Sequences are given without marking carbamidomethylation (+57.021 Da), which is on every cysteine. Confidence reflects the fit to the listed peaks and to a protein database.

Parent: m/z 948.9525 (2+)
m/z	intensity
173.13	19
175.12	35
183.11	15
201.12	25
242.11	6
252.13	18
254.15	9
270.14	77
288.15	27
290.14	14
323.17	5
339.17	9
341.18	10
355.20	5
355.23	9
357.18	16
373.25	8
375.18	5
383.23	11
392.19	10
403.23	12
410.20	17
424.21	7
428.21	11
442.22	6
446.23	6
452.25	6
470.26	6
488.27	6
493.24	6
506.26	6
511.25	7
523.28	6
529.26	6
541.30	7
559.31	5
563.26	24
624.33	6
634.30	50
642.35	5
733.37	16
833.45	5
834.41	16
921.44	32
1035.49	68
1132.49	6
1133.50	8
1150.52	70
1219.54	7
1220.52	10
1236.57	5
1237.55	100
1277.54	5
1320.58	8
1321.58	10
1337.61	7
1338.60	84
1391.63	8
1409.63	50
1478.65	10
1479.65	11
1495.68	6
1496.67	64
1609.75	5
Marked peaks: a2 = 173.13, y1 = 175.12, b2-18 = 183.11, b2 = 201.12, b3-18 = 270.14, b3 = 288.15, y2 = 290.14, b4-18 = 383.23, y3 = 403.23, b5-18 = 470.26, b5 = 488.27, b6-18 = 541.30, b6 = 559.31, y4 = 563.26, y5 = 634.30, b7-18 = 642.35, y6 = 733.37, y7 = 834.41, y8 = 921.44, y9 = 1035.49, y10-17 = 1133.50, y10 = 1150.52, y11-18 = 1219.54, y11-17 = 1220.52, y11 = 1237.55, y12-18 = 1320.58, y12-17 = 1321.58, y12 = 1338.60, y13-18 = 1391.63, y13 = 1409.63, y14-18 = 1478.65, y14-18 iso1 = 1479.65, y14 = 1496.67, y15 = 1609.75
Rank 1: LSSLSATSN(+0.98)NSTVACIDR
Certainty: 98%
Modifications: deamidation on N9
Explained intensity: 80%
Observed mass: 1895.890 Da
Order taken from the database: L1-S2

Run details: Sample species: Homo sapiens. Sample conditions: material: cells; genotype: wild type EGFR; extract: EGFR immunoprecipitate; method: AP-MS, Q Exactive. Fragmented using HCD.